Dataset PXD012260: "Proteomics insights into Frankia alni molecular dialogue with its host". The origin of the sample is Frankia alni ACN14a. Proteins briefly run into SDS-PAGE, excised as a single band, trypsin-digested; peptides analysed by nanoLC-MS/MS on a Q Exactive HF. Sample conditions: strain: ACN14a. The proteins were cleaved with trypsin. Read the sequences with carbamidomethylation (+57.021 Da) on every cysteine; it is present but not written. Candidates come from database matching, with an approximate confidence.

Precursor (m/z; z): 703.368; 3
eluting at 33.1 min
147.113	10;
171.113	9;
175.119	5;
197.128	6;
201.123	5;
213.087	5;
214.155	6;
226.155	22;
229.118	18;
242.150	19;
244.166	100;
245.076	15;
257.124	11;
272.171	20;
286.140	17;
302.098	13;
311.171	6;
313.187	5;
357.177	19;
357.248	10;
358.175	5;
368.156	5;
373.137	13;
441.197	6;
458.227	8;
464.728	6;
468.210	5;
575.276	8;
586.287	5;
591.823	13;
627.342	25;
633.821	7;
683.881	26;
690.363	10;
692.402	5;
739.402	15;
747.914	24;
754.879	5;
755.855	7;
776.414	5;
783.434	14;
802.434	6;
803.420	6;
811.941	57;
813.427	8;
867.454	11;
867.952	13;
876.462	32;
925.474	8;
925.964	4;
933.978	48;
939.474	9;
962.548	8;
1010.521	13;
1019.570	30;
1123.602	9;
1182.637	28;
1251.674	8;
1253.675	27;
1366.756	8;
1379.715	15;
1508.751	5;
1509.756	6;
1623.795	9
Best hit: AGLDEGAQLAYGGGRPTHLPK
Conf.: confident, 99%
PTMs: none; Calculated monoisotopic mass: 2107.0811 Da; Neutral mass: 2107.082 Da; Stretches of unproven order: A1-L3, G13-R15, P16-H18
Peak assignments: 147.113 is y1 | 171.113 is internal-GL | 201.123 is internal-LD-28 | 214.155 is a3 | 226.155 is y2-18 | 229.118 is internal-LD | 242.150 is b3 | 244.166 is y2 | 245.076 is internal-DE | 257.124 is internal-GAQ | 286.140 is internal-GLD | 302.098 is internal-DEG | 313.187 is internal-AQL | 357.177 is b4 | 357.248 is y3 | 373.137 is internal-DEGA | 468.210 is b5-18 | 591.823 is y11^2 | 627.342 is y12^2 | 683.881 is y13^2 | 692.402 is y6 | 739.402 is y14-17^2 | 747.914 is y14^2 | 783.434 is y15^2 | 803.420 is y16-17^2 | 811.941 is y16^2 | 867.454 is y17-18^2 | 867.952 is y17-17^2 | 876.462 is y17^2 | 925.474 is y18-17^2 | 933.978 is y18^2 | 962.548 is y9 | 1010.521 is y20-17^2 | 1019.570 is y10 | 1182.637 is y11 | 1253.675 is y12 | 1366.756 is y13